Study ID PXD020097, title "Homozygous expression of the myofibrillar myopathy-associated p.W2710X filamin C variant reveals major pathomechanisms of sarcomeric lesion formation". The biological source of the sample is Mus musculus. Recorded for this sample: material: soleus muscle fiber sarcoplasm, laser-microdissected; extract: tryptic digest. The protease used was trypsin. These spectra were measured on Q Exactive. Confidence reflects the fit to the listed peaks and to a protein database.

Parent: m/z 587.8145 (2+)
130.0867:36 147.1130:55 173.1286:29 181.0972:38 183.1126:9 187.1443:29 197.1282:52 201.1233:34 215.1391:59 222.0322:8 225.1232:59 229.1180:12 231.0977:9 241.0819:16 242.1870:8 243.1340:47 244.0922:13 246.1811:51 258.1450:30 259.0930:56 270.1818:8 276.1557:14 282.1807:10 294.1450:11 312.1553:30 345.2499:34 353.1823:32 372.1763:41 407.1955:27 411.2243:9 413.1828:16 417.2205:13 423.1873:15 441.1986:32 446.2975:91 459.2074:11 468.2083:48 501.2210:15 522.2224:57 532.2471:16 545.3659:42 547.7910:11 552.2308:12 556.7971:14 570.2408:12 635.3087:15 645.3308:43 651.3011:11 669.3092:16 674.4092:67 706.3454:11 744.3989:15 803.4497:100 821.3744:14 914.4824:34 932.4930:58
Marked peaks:
803.4497: y(7)
446.2975: y(4)
674.4092: y(6)
225.1232: b(2)-H2O
215.1391: a(2)
932.4930: y(8)
259.0930: int(EE)
147.1130: y(1)
246.1811: y(2)
243.1340: b(2)
545.3659: y(5)
372.1763: b(3)
130.0867: y(1)-NH3
345.2499: y(3)
914.4824: y(8)-H2O
201.1233: int(VT)
173.1286: int(VT-CO)
241.0819: int(EE-H2O)
501.2210: b(4)
229.1180: int(EV)
459.2074: int(EEVT)
231.0977: int(EE-CO)
183.1126: int(VT-H2O)
Sequences that fit:
1) [Formyl]-TLEEEVTVVK - 0.90
Precursor mass error: +1.3 ppm; Backbone bonds with an ion: 8 of 9; Protein's organism: Mus musculus; Observed mass: 1173.614 Da; Order taken from the database: T1-L2